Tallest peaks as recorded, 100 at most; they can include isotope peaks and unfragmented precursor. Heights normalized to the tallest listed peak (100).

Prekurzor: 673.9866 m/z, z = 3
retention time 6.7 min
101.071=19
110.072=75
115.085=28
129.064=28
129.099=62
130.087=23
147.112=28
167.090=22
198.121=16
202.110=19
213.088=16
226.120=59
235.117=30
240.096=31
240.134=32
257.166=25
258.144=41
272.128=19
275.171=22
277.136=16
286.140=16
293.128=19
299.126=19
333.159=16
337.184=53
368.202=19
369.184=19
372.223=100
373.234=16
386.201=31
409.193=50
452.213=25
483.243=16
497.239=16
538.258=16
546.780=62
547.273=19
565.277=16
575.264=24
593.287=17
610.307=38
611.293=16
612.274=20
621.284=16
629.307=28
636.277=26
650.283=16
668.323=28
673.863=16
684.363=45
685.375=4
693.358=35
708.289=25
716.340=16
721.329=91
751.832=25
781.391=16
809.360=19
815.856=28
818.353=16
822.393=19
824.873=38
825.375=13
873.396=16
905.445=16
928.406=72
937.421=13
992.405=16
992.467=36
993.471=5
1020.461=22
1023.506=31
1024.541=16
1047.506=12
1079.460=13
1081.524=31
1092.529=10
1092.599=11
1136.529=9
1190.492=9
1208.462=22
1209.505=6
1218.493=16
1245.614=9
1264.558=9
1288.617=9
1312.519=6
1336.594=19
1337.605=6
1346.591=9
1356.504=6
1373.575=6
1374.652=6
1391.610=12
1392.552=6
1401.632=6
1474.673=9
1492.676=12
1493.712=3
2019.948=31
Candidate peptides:
1) KEQQDSPDHRDPSQPQK - very strong
Modified residues: none
Molecular formula: C82H130N28O32
Calculated monoisotopic mass: 2018.9406 Da
Precursor error: -1.3 ppm
Backbone bonds with an ion: 8 of 16
Neutral mass: 2018.938 Da
Assignments: 101.071 is immonium Q | 110.072 is immonium H | 130.087 is y1-17 | 147.112 is y1 | 240.134 is b2-18 | 258.144 is b2 | 275.171 is y2 | 369.184 is b3-17 | 372.223 is y3 | 386.201 is b3 | 409.193 is int. DHR | 497.239 is b4-17 | 538.258 is y9-17(2+) | 546.780 is y9(2+) | 611.293 is b10(2+) | 612.274 is b5-17 | 668.323 is p-17(3+) | 684.363 is y6 | 751.832 is b13-18(2+) | 781.391 is y7-18 | 809.360 is y14-17(2+) | 815.856 is b14-18(2+) | 824.873 is b14(2+) | 825.375 is b14(2+) iso1 | 873.396 is b15(2+) | 928.406 is b8 | 937.421 is b16(2+) | 1092.529 is y9 | 1336.594 is b11 | 1337.605 is b11 iso1 | 1374.652 is y12-17 | 2019.948 is p

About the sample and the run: Organism of origin: Oryctolagus cuniculus. Proteins were proteolysed with trypsin. Source instrument: TripleTOF 5600.